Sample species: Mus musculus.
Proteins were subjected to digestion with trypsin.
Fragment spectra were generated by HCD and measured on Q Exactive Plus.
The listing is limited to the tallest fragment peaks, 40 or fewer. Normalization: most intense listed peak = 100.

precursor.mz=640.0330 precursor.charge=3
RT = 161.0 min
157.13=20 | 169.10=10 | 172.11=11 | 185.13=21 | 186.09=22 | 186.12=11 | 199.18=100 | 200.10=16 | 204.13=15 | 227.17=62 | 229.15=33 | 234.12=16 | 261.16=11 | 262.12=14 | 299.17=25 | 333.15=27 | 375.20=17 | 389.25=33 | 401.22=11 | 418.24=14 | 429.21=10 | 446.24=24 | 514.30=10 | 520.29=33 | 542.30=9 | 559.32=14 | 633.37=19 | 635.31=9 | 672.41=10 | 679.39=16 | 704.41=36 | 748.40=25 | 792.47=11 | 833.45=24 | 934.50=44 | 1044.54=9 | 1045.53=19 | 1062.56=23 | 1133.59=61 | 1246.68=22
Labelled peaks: 204.13 y(2), 389.25 y(3), 520.29 y(4), 633.37 y(5), 704.41 y(6), 833.45 y(7), 934.50 y(8), 1062.56 y(9), 1133.59 y(10), 1246.68 y(11), 227.17 b(2), 672.41 b(6), 186.12 y(2)-18, 1044.54 y(9)-18, 1045.53 y(9)-17, 199.18 a(2), 157.13 internal LA-28, 172.11 internal AQ-28, 185.13 internal LA, 186.09 internal AN, 200.10 internal AQ, 234.12 internal NF-28, 261.16 internal FL, 262.12 internal NF, 299.17 internal LAN, 333.15 internal ANF, 375.20 internal NFL, 446.24 internal LANF
Sequence: ILLANFLAQTEALMK(cam)GK
Confidence in the match: 45%
Not ruled out: ILLANFLAQTEALMKGK(cam) (30%)
The site of the modification is ambiguous.